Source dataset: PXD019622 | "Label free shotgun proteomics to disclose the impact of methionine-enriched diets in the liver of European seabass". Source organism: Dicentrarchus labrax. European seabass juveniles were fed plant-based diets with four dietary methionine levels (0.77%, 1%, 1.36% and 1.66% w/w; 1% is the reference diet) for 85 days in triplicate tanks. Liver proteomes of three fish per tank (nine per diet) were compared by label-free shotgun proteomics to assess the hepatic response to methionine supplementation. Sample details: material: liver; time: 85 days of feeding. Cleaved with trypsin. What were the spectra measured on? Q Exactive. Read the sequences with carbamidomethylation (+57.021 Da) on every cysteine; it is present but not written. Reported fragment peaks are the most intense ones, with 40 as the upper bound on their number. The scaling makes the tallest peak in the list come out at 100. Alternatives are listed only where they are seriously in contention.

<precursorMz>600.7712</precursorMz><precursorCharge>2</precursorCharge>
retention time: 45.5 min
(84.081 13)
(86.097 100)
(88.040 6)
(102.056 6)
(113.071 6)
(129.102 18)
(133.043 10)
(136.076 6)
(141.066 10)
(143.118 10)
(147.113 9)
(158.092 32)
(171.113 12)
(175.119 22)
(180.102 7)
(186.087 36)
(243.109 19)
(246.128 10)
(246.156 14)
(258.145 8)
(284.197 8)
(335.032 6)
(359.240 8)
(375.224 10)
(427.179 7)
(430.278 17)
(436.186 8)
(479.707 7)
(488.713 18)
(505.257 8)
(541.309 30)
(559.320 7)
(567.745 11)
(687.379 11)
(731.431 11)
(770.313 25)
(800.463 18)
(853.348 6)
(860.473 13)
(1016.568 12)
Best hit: IGLM[Oxidation]GYNCEK
Confidence: 99%
PTMs: oxidation on M4 | Cleavages seen: 5 of 9 | Stretches of unproven order: I1-G2, G5-N7, C8-E9
Annotated peaks: [(147.113, "y1"), (436.186, "y3"), (770.313, "y6"), (171.113, "b2"), (284.197, "b3"), (129.102, "y1-H2O"), (258.145, "y2-H2O"), (853.348, "y7-CH4SO"), (143.118, "a2"), (84.081, "immonium K-NH3"), (86.097, "immonium L/I"), (102.056, "immonium E"), (133.043, "immonium C(cam)"), (136.076, "immonium Y")]
Further peaks fit a co-eluting peptide: NAGVEGSLVVEK, 2+, precursor 601.33. Ions: b2 186.087, b3 243.109, y3 375.224, y7 731.431, y8 860.473, y10 1016.568